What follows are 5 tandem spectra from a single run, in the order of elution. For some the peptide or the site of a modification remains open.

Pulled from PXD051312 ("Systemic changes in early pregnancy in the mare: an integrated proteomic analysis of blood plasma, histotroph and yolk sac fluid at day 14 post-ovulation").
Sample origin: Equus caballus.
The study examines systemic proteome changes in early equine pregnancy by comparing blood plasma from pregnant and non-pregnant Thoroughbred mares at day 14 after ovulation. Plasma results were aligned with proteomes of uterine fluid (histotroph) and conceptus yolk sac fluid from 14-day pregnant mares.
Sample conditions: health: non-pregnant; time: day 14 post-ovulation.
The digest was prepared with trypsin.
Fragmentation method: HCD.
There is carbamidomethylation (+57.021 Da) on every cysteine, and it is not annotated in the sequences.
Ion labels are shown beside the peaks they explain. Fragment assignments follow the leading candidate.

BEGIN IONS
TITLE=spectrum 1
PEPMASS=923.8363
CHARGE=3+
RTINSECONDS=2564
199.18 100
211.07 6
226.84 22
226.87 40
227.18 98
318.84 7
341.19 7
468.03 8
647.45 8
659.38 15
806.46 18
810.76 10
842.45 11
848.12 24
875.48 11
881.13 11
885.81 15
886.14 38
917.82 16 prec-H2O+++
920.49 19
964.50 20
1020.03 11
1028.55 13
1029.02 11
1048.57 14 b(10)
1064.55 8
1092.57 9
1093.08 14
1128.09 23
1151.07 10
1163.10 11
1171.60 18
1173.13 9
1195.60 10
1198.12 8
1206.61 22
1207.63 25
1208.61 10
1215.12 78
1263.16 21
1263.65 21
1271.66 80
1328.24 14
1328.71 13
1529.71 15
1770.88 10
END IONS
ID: TPPDKPVELASHARDAAGVARALPSSR, 0.55 / anything else, 0.45

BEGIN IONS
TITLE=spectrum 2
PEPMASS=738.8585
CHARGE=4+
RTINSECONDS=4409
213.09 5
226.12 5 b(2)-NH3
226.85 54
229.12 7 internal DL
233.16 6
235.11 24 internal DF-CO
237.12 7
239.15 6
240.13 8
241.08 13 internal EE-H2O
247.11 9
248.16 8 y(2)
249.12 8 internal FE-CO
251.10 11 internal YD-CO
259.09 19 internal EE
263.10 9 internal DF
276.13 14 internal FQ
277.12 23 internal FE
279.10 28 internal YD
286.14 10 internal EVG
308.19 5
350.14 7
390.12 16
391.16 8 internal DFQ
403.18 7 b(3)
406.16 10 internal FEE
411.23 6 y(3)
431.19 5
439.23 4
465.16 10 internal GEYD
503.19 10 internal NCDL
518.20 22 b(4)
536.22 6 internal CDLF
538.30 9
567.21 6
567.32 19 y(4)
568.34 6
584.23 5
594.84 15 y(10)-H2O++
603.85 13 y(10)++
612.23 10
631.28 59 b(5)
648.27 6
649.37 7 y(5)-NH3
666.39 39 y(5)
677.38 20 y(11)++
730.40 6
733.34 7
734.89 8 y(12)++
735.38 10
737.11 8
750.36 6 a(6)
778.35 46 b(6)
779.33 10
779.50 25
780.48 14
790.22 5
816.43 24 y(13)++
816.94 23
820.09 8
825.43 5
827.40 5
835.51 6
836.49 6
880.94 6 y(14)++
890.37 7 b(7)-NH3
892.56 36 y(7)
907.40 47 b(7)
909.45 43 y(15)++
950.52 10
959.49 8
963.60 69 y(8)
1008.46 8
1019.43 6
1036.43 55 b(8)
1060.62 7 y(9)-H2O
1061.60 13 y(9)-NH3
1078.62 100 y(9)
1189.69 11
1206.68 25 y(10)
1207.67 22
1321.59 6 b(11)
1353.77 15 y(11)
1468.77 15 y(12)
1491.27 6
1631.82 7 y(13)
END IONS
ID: KNCDLFEEVGEYDFQN(deam)ALIVRYTK, 0.99
Theoretical neutral mass: 2951.4011 Da; Mass error: +1.3 ppm

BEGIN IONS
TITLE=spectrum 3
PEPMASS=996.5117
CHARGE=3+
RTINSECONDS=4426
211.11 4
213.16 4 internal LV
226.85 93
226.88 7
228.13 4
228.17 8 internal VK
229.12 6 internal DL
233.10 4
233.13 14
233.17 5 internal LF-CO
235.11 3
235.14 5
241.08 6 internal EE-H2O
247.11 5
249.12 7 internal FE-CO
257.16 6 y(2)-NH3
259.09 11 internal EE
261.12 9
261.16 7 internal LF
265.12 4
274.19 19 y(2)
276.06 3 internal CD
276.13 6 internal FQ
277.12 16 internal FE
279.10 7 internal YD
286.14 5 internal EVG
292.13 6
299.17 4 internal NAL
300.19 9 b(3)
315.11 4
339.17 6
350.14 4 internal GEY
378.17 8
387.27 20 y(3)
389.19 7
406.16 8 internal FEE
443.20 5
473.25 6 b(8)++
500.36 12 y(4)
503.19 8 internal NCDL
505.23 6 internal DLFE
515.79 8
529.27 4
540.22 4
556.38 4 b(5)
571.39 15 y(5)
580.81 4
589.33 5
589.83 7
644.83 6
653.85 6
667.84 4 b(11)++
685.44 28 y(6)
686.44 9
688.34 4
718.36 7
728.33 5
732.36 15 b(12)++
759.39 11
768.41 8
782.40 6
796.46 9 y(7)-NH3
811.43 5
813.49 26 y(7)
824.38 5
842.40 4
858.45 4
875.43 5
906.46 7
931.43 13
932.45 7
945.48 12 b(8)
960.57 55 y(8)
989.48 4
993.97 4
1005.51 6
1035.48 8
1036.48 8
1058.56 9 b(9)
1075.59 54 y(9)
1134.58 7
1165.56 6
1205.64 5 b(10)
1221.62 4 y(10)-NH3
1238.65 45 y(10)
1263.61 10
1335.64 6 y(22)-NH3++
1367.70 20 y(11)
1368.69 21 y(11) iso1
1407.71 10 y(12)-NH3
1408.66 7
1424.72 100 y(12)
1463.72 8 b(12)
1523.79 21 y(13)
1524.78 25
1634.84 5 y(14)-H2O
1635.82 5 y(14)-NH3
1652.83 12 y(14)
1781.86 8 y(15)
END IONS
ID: SLVKKNCDLFEEVGEYDFQNALIVR as its M+1 isotope, 0.90
Theoretical neutral mass: 2985.4906 Da

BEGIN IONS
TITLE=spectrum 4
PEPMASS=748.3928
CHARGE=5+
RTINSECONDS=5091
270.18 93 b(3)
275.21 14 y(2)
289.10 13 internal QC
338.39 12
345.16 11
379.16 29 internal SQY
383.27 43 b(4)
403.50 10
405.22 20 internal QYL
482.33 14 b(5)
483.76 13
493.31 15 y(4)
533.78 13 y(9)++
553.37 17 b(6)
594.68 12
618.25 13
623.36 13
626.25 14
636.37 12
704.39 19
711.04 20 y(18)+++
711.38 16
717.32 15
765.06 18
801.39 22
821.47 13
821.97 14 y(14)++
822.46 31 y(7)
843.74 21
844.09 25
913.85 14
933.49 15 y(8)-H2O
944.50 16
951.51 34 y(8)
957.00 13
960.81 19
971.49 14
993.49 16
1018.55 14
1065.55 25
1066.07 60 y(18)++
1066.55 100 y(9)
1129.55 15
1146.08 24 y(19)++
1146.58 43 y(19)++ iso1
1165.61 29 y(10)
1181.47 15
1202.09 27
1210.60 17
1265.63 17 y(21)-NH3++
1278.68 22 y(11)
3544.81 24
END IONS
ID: GLVLVAFSQYLQQCPFEDHVKLVN(deam)EVTEFAKK, 0.90
Theoretical neutral mass: 3736.9175 Da; Mass error: +2.7 ppm

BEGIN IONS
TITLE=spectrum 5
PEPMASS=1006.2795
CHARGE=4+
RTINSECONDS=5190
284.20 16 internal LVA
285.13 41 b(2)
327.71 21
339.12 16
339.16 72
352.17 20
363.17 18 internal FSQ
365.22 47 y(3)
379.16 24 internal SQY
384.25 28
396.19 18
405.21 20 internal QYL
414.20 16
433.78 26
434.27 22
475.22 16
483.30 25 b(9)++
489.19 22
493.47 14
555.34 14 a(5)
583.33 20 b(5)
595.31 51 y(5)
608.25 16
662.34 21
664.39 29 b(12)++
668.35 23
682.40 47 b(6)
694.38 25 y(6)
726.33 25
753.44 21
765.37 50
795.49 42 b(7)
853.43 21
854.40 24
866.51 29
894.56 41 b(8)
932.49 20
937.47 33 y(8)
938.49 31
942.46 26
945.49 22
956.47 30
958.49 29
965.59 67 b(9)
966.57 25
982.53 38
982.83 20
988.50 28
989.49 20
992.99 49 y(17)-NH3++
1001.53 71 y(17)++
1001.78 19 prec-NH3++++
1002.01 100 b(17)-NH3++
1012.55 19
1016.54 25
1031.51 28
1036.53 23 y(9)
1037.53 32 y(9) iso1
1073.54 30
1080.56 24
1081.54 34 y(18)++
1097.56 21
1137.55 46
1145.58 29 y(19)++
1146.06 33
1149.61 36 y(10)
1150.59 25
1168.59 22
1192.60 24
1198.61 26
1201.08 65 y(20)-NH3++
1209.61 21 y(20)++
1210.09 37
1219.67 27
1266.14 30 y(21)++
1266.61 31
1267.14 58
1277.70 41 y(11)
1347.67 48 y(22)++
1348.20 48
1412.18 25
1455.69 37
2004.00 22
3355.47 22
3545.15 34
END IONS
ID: HFKGLVLVAFSQYLQQCPFEDHVKLVNEVTEFAK as its M+1 isotope, 0.80 / HFKGLVLVAFSQ(deam)YLQQCPFEDHVKLVNEVTEFAK, 0.05 / anything else, 0.15
The 1 Da shift has two readings: isotope or deamidation.